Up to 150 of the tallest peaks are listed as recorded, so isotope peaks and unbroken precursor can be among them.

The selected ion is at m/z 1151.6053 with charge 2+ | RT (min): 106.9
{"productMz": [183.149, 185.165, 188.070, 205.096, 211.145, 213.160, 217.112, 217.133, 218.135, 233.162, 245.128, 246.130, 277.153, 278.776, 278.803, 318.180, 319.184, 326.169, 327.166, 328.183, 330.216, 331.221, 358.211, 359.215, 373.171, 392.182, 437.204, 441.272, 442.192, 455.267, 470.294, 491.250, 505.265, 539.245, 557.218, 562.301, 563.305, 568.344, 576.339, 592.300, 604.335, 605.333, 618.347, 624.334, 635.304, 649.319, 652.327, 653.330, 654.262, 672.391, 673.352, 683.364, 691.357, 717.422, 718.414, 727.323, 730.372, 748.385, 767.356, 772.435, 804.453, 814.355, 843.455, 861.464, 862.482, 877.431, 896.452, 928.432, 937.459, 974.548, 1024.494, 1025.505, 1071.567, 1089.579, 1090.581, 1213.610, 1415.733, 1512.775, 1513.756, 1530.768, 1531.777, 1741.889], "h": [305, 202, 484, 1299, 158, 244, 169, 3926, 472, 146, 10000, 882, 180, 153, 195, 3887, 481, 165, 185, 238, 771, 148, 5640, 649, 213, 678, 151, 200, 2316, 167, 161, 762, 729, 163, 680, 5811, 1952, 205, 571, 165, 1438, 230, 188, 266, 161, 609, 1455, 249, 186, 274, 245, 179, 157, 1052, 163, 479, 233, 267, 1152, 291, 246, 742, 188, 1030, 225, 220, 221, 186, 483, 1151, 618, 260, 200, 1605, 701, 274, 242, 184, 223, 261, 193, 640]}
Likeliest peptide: IVLDYLSGLDPTQDPIPFIW (0.99)
PTMs: none
Chemical formula: C111H164N22O31
Calculated monoisotopic mass: 2301.1933 Da
Mass error: +1.2 ppm
From protein: N-terminal acetyltransferase A complex subunit NAT1 (NAT1, P12945)
Residues: 366-385
Taxon: Saccharomyces cerevisiae
Observed mass: 2301.196 Da
Cleavage: one end was not made by the enzyme
Order not shown by the fragments: I1-V2, L3-D4, P11-Q13, P15-I16, P17-F18
Peak labels:
ion	m/z
a2	185.165
y1	205.096
b2	213.160
y2	318.180
y2 13C	319.184
internal LDP	326.169
internal PTQ	327.166
internal VLD	328.183
internal IPF	358.211
internal IPF 13C	359.215
internal SGLD	373.171
internal LDY	392.182
b4	441.272
internal DPTQ	442.192
internal PIPF	455.267
internal VLDY	491.250
internal LDYL	505.265
internal PTQDP	539.245
y4	562.301
y4 13C	563.305
internal PIPFI	568.344
a5	576.339
b5	604.335
b5 13C	605.333
internal PTQDPI	652.327
internal PTQDPI 13C	653.330
b6	717.422
y6	772.435
b7	804.453
b8-H2O	843.455
b8	861.464
b9	974.548
b10-H2O	1071.567
b10	1089.579
b10 13C	1090.581
y10	1213.610
b13	1415.733
b14-H2O	1512.775
b14-NH3	1513.756
b14	1530.768
b14 13C	1531.777

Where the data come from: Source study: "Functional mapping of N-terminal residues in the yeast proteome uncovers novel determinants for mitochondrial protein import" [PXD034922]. Organism: Saccharomyces cerevisiae. The sample: strain: BY4741; material: cells; genotype: ARD1-protein A tagged; treatment: bait Ard1p (NatA); extract: IgG affinity purification of translating ribosomes (sel-TRAP). For digestion, trypsin was used. Mass spectrometer Q Exactive, fragmentation HCD.